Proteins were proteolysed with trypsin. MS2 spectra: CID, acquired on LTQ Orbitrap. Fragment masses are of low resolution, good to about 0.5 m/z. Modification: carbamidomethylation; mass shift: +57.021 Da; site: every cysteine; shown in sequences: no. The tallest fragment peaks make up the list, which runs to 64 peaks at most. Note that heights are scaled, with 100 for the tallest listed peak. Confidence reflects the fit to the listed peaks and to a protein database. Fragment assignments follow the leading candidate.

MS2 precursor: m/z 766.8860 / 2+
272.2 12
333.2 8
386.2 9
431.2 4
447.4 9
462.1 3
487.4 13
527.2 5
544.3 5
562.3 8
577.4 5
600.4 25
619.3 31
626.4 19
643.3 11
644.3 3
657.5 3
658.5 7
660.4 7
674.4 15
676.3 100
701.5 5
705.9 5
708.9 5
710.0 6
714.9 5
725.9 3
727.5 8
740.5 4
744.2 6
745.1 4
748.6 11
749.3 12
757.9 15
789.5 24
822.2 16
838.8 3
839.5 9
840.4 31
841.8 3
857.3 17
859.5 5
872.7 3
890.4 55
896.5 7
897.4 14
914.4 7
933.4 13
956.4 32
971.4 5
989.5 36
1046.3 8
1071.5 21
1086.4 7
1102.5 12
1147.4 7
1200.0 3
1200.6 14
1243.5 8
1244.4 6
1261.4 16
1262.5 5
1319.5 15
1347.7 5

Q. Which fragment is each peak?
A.
- y4, 447.4
- y5, 562.3
- y6, 619.3
- y7, 676.3
- y8, 789.5
- y9, 890.4
- y10, 989.5
- y11, 1102.5
- y13, 1319.5
- y13^2, 660.4
- y14^2, 710.0
- b4, 431.2
- b6, 643.3
- b7, 744.2
- b8, 857.3
- b9, 914.4
- b11, 1086.4
- y2-NH3, 272.2
- y8-H2O^2, 386.2
- b5-NH3, 527.2
- b6-NH3, 626.4
- b8-H2O, 839.5
- b8-NH3, 840.4
- b9-H2O, 896.5
- b9-NH3, 897.4
- parent-H2O^2, 757.9
- b6+i, 644.3

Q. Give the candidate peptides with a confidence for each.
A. {"NVGCIVTLGGDGTNR": "90%"}

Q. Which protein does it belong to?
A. NAD(+)/NADH kinase (LNN31_03920, A0ABY6HJI3, Acetobacterium wieringae), residues 102 to 116; number of other genes with the same peptide: 2.

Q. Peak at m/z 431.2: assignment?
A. Peak m/z 431.2 -> b4: the first 4 residues (NVGC), charge 1+.

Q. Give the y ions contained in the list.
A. y4, y5, y6, y7, y8, y9, y10, y11, y13 and y14.